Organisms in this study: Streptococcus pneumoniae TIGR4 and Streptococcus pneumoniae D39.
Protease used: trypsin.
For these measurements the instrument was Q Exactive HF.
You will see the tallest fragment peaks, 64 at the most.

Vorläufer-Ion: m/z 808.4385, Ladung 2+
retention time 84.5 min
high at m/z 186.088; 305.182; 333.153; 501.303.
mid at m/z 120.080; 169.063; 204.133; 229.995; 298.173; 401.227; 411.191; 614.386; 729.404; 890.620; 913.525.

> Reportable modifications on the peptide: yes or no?
None.

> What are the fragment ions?
imm(F) at 120.080 | b(2)-NH3 at 169.063 | b(2) at 186.088 | y(2) at 204.133 | int PVT at 298.173 | y(3) at 305.182 | b(3) at 333.153 | y(5) at 501.303 | y(6) at 614.386 | y(7) at 729.404 | y(9) at 913.525

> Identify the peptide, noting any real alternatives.
ANFLEQALDLPVTGK (high)

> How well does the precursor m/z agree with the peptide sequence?
The theoretical m/z is 808.4381, which gives an error of +0.4 ppm.

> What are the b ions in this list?
b2 and b3.

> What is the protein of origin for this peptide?
UDP-N-acetylmuramoyl-tripeptide--D-alanyl-D-alanine ligase (murF, A0A0H2ZN51, Streptococcus pneumoniae), residues 258 to 272.

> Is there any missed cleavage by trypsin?
Count: 0.